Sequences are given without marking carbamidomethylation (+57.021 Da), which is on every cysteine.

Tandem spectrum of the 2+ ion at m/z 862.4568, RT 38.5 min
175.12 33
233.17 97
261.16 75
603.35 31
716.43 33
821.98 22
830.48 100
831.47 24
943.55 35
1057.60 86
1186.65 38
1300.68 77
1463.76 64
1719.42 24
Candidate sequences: {"FLYNENINIESLVR": 0.99}
Molecular formula: C78H122N20O24; Precursor mass error: +2.9 ppm; Share of listed intensity explained: 90%; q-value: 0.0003
Peaks accounted for: {"y1": 175.12, "a2": 233.17, "b2": 261.16, "y5": 603.35, "y6": 716.43, "y7": 830.48, "y8": 943.55, "y9": 1057.60, "y10": 1186.65, "y11": 1300.68, "y12": 1463.76}

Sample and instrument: Conditions of this sample: organism: Plasmodium falciparum; strain: NF54; extract: streptavidin pull-down of biotinylated proteins; method: nanoLC-MS/MS Orbitrap Exploris 480 DDA positive mode. Proteolysis: trypsin. Method used for fragmentation: HCD.